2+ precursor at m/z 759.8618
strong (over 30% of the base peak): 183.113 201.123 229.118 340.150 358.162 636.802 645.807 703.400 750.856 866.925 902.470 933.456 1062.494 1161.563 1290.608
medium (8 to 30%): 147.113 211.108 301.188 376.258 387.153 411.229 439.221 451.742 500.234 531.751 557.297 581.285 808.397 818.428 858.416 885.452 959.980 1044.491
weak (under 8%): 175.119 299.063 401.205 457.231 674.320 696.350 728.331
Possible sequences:
- EVEVEDDPTETKK, 99%
Chemical formula: C63H103N15O28
Precursor mass error: -0.4 ppm
Intensity explained: 74%
Bonds covered: 8 of 12
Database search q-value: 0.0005
Order taken from the database: E1-V2, P8-E10, T11-K12
Identified fragments: 147.11 [y1] | 201.12 [a2] | 211.11 [b2-H2O] | 229.12 [b2] | 340.15 [b3-H2O] | 358.16 [b3] | 376.26 [y3] | 401.21 [y7-NH3++] | 439.22 [b4-H2O] | 457.23 [b4] | 531.75 [y9++] | 557.30 [PTETK internal] | 581.29 [y10++] | 636.80 [y11-H2O++] | 645.81 [y11++] | 703.40 [y6] | 750.86 [prec-H2O++] | 818.43 [y7] | 933.46 [y8] | 1044.49 [y9-H2O] | 1062.49 [y9] | 1161.56 [y10] | 1290.61 [y11]

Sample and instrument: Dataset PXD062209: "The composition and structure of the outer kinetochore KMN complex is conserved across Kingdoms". The sample originates from Arabidopsis thaliana. Sample details: material: cell suspension culture; extract: GSrhino affinity purification, on-bead digest. The digesting enzyme was trypsin. The instrument in this experiment was Q Exactive.